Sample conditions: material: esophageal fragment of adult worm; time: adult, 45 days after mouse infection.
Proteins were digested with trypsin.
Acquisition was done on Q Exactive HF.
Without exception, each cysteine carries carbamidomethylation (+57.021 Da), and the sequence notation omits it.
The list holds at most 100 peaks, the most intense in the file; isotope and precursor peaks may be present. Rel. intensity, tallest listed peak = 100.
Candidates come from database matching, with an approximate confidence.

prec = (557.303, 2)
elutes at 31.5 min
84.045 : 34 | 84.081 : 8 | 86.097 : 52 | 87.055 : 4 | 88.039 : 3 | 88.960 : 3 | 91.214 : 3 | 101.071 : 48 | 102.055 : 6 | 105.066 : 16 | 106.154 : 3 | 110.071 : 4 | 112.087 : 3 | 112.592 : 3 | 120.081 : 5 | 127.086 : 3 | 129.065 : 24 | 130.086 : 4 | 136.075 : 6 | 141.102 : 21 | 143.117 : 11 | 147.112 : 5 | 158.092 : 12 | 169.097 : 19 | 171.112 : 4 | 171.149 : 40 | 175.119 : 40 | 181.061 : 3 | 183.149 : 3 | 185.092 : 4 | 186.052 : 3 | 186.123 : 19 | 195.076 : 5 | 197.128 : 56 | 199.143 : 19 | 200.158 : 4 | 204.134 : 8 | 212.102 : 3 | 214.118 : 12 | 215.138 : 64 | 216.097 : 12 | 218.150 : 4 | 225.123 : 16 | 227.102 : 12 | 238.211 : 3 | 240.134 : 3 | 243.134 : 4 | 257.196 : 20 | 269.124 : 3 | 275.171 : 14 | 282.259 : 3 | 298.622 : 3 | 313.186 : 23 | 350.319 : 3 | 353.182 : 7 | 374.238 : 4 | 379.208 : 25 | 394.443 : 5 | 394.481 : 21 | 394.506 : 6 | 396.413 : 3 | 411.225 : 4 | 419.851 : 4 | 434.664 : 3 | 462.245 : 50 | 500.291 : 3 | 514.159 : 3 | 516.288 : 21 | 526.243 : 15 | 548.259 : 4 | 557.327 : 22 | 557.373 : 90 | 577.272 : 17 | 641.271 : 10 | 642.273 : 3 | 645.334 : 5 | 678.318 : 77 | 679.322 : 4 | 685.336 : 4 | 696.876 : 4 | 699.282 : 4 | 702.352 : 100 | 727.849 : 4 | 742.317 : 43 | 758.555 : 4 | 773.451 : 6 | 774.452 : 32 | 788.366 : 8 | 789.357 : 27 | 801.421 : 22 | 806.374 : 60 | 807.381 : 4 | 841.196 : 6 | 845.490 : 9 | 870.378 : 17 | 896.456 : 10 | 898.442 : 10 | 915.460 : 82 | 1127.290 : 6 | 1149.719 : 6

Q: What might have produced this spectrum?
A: VVNVGEGNGLR
Probability: 0.99
Other candidates: none in contention

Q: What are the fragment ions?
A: 175.119 = y1; 516.288 = y5; 645.334 = y6; 702.352 = y7; 801.421 = y8; 915.460 = y9; 199.143 = b2; 313.186 = b3; 158.092 = y1-NH3; 898.442 = y9-NH3; 171.149 = a2; 84.045 = Imm-E-H2O; 86.097 = Imm-L/I; 87.055 = Imm-N; 102.055 = Imm-E; 112.087 = Imm-R-NH3
Another precursor seems to contribute: EIQTDM(+15.99)GFR (2+, m/z 556.75): 243.134 = b2; 379.208 = y3; 526.243 = y4; 641.271 = y5; 742.317 = y6; 870.378 = y7